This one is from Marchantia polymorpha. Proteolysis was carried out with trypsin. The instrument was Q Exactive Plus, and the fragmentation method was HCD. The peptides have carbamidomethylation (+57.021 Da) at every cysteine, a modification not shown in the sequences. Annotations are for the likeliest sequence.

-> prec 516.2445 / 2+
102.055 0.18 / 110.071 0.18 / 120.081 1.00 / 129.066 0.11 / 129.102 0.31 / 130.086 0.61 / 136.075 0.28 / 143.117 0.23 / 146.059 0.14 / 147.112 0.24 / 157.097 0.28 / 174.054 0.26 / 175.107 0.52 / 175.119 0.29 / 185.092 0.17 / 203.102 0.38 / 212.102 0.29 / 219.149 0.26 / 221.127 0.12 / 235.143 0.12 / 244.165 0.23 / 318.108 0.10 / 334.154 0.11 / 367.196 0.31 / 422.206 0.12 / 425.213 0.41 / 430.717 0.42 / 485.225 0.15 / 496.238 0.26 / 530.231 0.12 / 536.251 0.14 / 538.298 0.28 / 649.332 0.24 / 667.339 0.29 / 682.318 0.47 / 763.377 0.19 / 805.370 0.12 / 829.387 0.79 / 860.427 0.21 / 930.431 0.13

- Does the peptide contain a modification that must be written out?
  No, none to report.

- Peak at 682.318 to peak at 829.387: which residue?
  The residue mass of phenylalanine (F) is 147.068, which matches the gap of 147.069.

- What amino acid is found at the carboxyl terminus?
  K = lysine.

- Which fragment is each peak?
  147.112: y(1), 367.196: y(3), 496.238: y(4), 682.318: y(5), 829.387: y(6), 930.431: y(7), 203.102: b(2), 536.251: b(4), 129.102: y(1)-H2O, 130.086: y(1)-NH3, 185.092: b(2)-H2O, 175.107: a(2), 334.154: int. FW, 102.055: immonium E, 120.081: immonium F, 136.075: immonium Y

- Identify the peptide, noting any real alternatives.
  TTFWEGYK
Posterior probability: 99%
Other contenders: -

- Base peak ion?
  The ion immonium F accounts for m/z 120.081: the immonium ion of phenylalanine.